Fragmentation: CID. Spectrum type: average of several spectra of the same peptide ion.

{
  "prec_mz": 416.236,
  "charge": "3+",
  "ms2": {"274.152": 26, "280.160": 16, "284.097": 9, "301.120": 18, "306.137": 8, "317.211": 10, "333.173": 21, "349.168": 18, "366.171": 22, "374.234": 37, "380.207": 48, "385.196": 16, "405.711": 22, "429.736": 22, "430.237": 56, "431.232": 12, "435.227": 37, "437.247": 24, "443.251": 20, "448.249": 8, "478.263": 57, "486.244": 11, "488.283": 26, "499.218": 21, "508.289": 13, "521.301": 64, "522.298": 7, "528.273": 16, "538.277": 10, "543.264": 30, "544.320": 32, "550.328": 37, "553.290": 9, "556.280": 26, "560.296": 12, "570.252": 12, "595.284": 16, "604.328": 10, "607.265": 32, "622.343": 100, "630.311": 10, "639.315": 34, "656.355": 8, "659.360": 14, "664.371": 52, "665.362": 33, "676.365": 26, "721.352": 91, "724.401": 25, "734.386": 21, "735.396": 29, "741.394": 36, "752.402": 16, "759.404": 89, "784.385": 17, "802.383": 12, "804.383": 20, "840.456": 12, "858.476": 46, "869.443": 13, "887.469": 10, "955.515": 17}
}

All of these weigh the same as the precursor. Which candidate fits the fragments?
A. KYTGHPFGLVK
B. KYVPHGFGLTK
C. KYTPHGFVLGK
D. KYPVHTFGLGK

It is D, KYPVHTFGLGK. Matches among the b and y ions: 2 for A, 6 for B, 4 for C and 12 for D.

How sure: 99%
Peak assignments:
274.152	b2-H2O
306.137	internal TFG
317.211	y3
374.234	y4
380.207	y7++
429.736	y8++
435.227	internal PVHT
478.263	y9++
488.283	b4
521.301	y5
522.298	b9++
604.328	y6-H2O
622.343	y6
639.315	internal PVHTFG
741.394	y7-H2O
759.404	y7
840.456	y8-H2O
858.476	y8
955.515	y9